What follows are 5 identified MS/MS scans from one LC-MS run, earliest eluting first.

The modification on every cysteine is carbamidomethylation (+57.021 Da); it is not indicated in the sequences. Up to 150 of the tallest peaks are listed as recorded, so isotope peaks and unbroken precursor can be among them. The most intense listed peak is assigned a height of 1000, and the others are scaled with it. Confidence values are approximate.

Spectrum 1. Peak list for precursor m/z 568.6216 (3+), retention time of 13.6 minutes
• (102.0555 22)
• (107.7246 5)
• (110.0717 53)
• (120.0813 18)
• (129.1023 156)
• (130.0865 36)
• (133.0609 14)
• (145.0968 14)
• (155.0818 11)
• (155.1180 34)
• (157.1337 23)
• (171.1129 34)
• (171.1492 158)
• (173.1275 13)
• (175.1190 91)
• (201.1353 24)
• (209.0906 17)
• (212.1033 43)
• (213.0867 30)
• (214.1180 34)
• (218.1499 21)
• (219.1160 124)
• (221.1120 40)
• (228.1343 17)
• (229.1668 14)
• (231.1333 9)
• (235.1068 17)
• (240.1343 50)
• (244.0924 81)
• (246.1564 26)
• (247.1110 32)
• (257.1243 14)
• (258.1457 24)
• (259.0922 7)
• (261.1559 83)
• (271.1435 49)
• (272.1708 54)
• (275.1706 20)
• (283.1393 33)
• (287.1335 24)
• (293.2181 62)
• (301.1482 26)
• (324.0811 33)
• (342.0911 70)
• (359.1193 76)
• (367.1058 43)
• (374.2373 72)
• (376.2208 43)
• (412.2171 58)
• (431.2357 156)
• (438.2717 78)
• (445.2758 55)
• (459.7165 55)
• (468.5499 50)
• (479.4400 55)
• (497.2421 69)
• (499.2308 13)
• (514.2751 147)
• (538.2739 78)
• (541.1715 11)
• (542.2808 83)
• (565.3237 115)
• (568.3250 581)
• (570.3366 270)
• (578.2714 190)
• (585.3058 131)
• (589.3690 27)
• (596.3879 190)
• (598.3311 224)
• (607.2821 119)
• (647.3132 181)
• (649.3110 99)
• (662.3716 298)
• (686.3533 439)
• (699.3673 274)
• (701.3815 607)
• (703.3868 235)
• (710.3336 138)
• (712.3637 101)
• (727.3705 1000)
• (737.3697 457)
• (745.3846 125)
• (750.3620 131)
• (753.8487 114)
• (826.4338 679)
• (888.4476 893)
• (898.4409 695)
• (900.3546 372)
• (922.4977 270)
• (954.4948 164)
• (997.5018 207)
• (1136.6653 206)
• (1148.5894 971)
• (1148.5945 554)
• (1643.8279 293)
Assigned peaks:
175.12	y1 +R
431.24	y4 +GAQ
578.27	y5 +M[+15.9949]
649.31	y6 +A
750.36	y7 +T
214.12	b2 +NV
598.33	b5 +RLD
727.37	b6 +E
826.43	b7 +V
954.49	b8 +Q
514.28	y5-CH4SO
585.31	y6-CH4SO
686.35	y7-CH4SO
737.37	y13-NH3++
710.33	b6-NH3
570.34	a5
257.12	internal GAQ
283.14	internal QTA-H2O
301.15	internal QTA
102.06	Imm-E
Assignment: NVRLDEVQTAM[+15.9949]GAQR
Match probability: 99%
Modified residues: oxidation on M11
Precursor mass error: +0.5 ppm
Intensity explained: 31%
Protein match: Phosphate acetyltransferase (CHLRE_09g396650v5, A8IZZ9)
Residues: 270-284
Observed mass: 1702.843 Da

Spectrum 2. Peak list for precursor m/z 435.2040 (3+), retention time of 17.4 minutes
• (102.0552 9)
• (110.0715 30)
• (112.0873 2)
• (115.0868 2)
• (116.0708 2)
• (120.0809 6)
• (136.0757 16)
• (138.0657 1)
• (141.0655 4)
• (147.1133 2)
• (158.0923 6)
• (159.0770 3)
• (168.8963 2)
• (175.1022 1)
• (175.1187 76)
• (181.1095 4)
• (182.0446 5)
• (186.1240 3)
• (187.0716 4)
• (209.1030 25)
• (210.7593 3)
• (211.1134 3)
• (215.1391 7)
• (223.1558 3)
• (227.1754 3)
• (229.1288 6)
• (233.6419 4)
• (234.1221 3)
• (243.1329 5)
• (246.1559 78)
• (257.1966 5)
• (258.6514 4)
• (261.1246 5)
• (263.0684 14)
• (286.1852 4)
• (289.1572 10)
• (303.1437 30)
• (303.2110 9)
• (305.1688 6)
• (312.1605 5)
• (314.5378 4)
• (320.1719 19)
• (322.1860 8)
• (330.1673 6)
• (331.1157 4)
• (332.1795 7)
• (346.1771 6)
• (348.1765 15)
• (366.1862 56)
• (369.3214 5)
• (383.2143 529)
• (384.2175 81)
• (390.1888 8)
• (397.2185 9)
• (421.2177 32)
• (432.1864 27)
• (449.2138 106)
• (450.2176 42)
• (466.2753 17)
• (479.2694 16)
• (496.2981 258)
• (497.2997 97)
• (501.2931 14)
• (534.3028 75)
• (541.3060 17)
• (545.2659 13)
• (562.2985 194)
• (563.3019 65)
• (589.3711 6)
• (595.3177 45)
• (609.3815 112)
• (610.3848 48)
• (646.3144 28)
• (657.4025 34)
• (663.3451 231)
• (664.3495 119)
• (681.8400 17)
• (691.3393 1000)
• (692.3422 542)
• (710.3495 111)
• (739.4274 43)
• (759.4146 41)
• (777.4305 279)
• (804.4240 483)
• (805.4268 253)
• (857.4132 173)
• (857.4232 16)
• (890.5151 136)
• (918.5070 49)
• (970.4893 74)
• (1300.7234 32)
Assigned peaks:
175.12	y1 +R
303.21	y2 +K
466.28	y3 +Y
233.64	y3++
595.32	y4 +E
710.35	y5 +D
857.41	y6 +F
970.49	y7 +I
187.07	b2 +AD
158.09	y1-NH3
286.19	y2-NH3
289.16	y4-H2O++
159.08	a2
102.06	Imm-E
112.09	Imm-R-NH3
120.08	Imm-F
136.08	Imm-Y
Assignment: ADM[+15.9949]IFDEYKR
Match probability: 90%
Modified residues: oxidation on M3
Precursor mass error: -1.0 ppm
Intensity explained: 9%
Protein match: Uncharacterized protein (CHLRE_07g340200v5, A8ITK6)
Residues: 289-298
Observed mass: 1302.590 Da
Likely co-fragmented peptide: YRELELIHAR (3+), giving y2 246.16, b2 320.17, y3 383.21, b3 449.21, y4 496.30, b4 562.30, y5 609.38, b5 691.34, b6 804.42

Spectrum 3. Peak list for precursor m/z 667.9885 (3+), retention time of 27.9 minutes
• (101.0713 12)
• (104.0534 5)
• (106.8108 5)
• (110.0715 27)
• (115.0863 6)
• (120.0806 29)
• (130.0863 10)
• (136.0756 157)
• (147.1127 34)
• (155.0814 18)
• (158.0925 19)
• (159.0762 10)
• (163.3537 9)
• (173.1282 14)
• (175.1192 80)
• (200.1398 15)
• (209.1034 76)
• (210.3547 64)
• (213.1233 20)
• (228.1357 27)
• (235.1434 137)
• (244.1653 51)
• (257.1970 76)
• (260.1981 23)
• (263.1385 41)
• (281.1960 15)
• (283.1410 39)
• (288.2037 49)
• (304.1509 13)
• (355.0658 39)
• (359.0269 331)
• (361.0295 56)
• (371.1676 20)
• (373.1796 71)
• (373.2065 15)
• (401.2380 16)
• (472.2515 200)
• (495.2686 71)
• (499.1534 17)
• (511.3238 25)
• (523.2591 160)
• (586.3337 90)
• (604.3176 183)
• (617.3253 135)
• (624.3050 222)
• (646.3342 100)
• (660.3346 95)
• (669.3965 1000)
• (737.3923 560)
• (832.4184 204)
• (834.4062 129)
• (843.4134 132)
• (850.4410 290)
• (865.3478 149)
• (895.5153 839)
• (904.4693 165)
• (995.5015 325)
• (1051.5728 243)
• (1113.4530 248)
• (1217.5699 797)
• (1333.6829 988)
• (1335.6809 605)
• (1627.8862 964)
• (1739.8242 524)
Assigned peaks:
175.12	y1 +R
288.20	y2 +L
617.33	y5 +AEE
1217.57	y11
1739.82	y16
263.14	b2 +YV
158.09	y1-NH3
235.14	a2
101.07	Imm-Q
110.07	Imm-H
136.08	Imm-Y
Assignment: YVASVQHGAEDEVAEELR
Match probability: 90%
Modified residues: none
Precursor mass error: -0.1 ppm
Intensity explained: 18%
Protein match: K Homology domain-containing protein (CHLRE_02g110500v5, A0A2K3E2Z8)
Residues: 296-313
Observed mass: 2000.944 Da

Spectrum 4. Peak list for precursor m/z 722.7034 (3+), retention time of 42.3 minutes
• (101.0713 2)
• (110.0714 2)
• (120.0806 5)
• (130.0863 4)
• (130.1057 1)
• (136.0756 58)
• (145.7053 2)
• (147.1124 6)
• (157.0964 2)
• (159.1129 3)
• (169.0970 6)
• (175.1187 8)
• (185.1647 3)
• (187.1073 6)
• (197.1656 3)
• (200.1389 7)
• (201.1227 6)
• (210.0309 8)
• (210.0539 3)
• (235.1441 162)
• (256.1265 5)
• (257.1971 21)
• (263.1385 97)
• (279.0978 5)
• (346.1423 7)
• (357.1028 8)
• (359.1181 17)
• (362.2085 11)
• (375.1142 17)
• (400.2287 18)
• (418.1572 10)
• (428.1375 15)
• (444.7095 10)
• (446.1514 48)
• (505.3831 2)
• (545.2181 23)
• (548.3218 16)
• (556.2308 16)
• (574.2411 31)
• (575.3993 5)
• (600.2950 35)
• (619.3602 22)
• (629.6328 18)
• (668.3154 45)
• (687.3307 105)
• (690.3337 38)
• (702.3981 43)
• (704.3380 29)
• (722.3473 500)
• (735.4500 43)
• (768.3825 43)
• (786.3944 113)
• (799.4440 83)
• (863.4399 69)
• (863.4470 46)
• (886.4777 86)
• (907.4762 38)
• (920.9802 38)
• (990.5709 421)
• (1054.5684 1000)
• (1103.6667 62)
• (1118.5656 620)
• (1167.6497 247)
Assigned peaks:
175.12	y1 +R
548.32	y4 +IM[+15.9949]L
619.36	y5 +A
863.45	y7 +PM[+15.9949]
1118.57	y10 +PAS
263.14	b2 +YV
362.21	b3 +V
702.40	y6-CH4SO
799.44	y7-CH4SO
886.48	y8-CH4SO
1054.57	y10-CH4SO
1167.65	y11-CH4SO
600.30	b12-NH3++
235.14	a2
256.13	internal PAS
359.12	internal GDDA
375.11	internal SGDD
136.08	Imm-Y
Assignment: YVVSGDDAKLPASPM[+15.9949]AIM[+15.9949]LR
Match probability: 90%
Modified residues: oxidation on M15 and oxidation on M18
Precursor mass error: +1.1 ppm
Intensity explained: 58%
Observed mass: 2165.088 Da

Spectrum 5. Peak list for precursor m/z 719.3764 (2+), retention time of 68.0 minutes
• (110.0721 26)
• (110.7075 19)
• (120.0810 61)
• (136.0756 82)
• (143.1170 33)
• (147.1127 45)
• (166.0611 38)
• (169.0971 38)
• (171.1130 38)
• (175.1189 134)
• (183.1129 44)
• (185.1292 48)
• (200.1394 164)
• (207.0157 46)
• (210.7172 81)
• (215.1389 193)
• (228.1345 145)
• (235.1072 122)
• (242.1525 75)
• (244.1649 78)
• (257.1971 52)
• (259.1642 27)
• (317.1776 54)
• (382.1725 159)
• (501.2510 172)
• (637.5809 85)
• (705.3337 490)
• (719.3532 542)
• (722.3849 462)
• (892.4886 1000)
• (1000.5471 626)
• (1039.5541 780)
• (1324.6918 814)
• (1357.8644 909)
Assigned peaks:
175.12	y1 +R
722.38	y6
892.49	y8 +GI
1039.55	y9 +F
171.11	b2 +LG
228.13	b3 +G
382.17	b5-NH3
143.12	a2
200.14	a3
215.14	internal IT
120.08	Imm-F
Assignment: LGGGNFGITFEGLR
Match probability: 90%
Modified residues: none
Precursor mass error: -2.1 ppm
Intensity explained: 41%
Observed mass: 1436.738 Da

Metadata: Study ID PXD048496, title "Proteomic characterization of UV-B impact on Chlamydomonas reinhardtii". Sample: Chlamydomonas reinhardtii. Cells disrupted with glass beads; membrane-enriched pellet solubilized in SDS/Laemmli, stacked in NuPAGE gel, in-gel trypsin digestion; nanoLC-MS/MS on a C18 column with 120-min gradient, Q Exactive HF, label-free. The sample: material: cells, membrane-enriched pellet; treatment: control (UV-B blocked); time: 16 h; medium: High Salt Medium. The digest was prepared with trypsin. Instrument for these spectra: Q Exactive HF.